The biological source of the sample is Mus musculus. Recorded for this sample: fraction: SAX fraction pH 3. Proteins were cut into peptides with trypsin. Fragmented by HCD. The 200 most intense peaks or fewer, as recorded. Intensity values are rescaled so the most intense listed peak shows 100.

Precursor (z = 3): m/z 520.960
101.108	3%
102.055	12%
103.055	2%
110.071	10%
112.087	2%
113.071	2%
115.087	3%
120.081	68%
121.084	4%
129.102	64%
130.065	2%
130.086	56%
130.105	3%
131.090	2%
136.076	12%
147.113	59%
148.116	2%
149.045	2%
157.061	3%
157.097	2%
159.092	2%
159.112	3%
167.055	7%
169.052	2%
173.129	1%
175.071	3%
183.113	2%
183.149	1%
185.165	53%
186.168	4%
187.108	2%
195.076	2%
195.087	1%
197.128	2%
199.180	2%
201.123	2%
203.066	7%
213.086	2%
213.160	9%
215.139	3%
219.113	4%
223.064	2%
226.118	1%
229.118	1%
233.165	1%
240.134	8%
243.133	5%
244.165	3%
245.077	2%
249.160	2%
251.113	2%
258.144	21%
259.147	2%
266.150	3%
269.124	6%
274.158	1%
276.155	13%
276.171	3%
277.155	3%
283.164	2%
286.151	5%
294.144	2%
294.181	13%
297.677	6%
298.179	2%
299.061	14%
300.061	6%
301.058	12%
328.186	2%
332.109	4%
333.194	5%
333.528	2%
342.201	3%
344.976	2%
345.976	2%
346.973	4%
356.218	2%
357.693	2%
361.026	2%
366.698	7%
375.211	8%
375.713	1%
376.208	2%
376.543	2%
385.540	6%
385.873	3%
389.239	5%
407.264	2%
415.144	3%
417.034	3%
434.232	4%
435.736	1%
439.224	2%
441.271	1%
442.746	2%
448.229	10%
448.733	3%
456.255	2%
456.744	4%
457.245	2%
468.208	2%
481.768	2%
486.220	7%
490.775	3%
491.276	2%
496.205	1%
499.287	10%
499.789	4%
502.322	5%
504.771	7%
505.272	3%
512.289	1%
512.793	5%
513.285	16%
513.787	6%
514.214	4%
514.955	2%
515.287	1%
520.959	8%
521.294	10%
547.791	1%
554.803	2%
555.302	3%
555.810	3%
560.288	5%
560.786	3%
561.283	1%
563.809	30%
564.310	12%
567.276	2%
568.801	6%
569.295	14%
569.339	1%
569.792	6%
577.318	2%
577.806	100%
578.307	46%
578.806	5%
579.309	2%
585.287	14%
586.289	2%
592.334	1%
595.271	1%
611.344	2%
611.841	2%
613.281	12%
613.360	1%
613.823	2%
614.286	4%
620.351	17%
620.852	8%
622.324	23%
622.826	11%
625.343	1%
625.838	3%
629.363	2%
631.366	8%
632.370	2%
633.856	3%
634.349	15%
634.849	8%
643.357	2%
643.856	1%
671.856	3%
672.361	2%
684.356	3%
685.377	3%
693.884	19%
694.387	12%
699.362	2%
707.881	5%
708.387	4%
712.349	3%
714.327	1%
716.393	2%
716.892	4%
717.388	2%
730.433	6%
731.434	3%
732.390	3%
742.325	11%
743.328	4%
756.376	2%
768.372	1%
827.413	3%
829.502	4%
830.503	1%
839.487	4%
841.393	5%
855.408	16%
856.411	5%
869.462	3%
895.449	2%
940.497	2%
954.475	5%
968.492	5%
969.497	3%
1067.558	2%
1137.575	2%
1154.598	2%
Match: ERIGHRYIEIFK
Posterior probability: 99%
Mods: none
Formula: C72H113N21O18
Calculated mass: 1559.8572 Da
Share of listed intensity explained: 50%
Backbone bonds with an ion: 8 of 11
Order taken from the database: E1-R2, I3-G4, H5-R6
Fragment annotation: 577.806 is b9(2+) | 120.081 is imm. F | 129.102 is y1-H2O | 147.113 is y1 | 130.086 is y1-NH3 | 578.307 is b9(2+) M+1 | 513.285 is b8(2+) | 634.349 is b10(2+) | 569.295 is b9-NH3(2+) | 294.181 is y2 | 102.055 is a1 | 136.076 is imm. Y | 110.071 is imm. H | 448.229 is b7-NH3(2+) | 521.294 is parent(3+) M+1 | 634.849 is b10(2+) M+1 | 520.959 is parent(3+) | 375.211 is b6(2+) | 504.771 is b8-NH3(2+) | 366.698 is b6-NH3(2+) | 513.787 is b8(2+) M+1 | 269.124 is b2-NH3 | 569.792 is b9-NH3(2+) M+1 | 568.801 is b9-H2O(2+) | 243.133 is int(IE) | 707.881 is b11(2+) | 286.151 is b2 | 578.806 is b9(2+) M+2 | 708.387 is b11(2+) M+1 | 121.084 is imm. F M+1 | 456.744 is b7(2+) | 276.171 is y2-H2O | 215.139 is int(IE-CO) | 505.272 is b8-NH3(2+) M+1 | 277.155 is y2-NH3 | 448.733 is b7-NH3(2+) M+1 | 625.838 is b10-NH3(2+) | 101.108 is imm. K | 732.390 is b6-NH3 | 130.105 is y1-H2O M+1 | 148.116 is y1 M+1 | 1137.575 is b9-NH3 | 629.363 is y10-H2O(2+) | 112.087 is imm. R-NH3 | 457.245 is b7(2+) M+1 | 514.955 is parent-H2O(3+) | 456.255 is b4 | 579.309 is b9(2+) M+3 | 131.090 is y1-NH3 M+1 | 407.264 is y3 | 1154.598 is b9 | 895.449 is b7-NH3 | 699.362 is b11-NH3(2+) | 356.218 is int(IEI) | 515.287 is parent-H2O(3+) M+1 | 195.087 is int(GH) | 375.713 is b6(2+) M+1 | 625.343 is b10-H2O(2+)